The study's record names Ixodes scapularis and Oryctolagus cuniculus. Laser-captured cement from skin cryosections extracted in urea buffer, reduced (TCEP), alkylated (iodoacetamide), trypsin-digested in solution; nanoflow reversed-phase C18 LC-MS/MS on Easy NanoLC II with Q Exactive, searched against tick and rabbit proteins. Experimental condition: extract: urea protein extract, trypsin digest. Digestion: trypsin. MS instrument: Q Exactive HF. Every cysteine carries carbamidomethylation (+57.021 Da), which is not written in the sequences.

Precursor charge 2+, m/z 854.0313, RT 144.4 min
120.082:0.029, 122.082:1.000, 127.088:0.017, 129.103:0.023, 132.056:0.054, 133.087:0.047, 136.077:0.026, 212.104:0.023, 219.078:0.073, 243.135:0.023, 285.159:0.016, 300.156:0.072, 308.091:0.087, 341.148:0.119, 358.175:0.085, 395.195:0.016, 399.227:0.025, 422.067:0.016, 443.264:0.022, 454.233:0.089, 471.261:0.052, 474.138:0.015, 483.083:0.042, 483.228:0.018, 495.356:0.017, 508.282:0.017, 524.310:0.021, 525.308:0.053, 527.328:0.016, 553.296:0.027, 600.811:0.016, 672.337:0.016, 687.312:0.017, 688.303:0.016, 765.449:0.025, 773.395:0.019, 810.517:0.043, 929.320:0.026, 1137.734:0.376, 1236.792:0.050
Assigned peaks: {"129.103": "y1-H2O", "212.104": "b2-NH3", "300.156": "internal-GEL", "341.148": "b3-NH3", "358.175": "b3", "443.264": "a4", "454.233": "b4-NH3", "471.261": "b4", "524.310": "internal-PLDVV", "553.296": "b5-NH3", "1137.734": "y10", "1236.792": "y11"}
Peptide matches: {"K[Carbamyl]GELVPLDVVLQLLK": "35%"}
Measured neutral mass: 1706.048 Da